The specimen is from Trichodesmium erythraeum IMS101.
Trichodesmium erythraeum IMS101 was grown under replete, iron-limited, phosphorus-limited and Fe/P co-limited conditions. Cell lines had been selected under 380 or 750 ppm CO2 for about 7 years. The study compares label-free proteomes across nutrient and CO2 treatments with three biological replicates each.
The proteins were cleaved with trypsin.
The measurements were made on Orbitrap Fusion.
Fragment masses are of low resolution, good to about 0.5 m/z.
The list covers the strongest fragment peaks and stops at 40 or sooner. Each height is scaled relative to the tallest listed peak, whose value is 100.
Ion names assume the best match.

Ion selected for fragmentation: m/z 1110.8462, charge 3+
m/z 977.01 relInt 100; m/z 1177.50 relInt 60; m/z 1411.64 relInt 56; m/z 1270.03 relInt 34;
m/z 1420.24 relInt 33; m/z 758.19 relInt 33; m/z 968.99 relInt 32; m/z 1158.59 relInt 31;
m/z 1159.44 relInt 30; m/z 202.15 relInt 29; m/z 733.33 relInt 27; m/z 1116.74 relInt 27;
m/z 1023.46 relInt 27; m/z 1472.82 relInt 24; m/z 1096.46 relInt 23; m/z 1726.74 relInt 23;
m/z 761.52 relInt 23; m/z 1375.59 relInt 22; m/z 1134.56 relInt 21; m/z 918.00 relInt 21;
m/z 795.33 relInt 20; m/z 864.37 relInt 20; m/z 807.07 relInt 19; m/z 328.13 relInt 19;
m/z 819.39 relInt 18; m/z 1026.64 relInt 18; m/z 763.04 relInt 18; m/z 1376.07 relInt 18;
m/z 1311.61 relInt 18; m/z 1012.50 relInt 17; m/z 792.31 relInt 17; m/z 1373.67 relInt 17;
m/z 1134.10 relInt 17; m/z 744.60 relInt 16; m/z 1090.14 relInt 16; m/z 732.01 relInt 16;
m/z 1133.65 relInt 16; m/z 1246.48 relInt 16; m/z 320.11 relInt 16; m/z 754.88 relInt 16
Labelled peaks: y7 819.39 | y10 +PNK 1158.59 | y12 +QS 1373.67 | y13 +V 1472.82 | y16++ +NFT 918.00 | y19++ +QDT 1090.14 | y20++ +S 1133.65 | y21++ +S 1177.50 | y23++ +GQ 1270.03 | b2 +SN 202.15 | b11-H2O 1134.56 | y24-NH3++ or y24-H2O++ 1311.61
Sequences that fit: {"SNYQAQTGQSSQDTNFTVQSPNKDSVTQNR": "fairly confident"}
Mods: none | Elemental formula: C135H212N44O55 | Monoisotopic mass: 3329.5145 Da | Precursor mass error: +0.7 ppm | Intensity explained: 30% | Bonds covered: 10 of 29 | Protein: Vesicle-fusing ATPase (Tery_2337, Q112L7) | Species: Trichodesmium erythraeum | Neutral mass: 3329.517 Da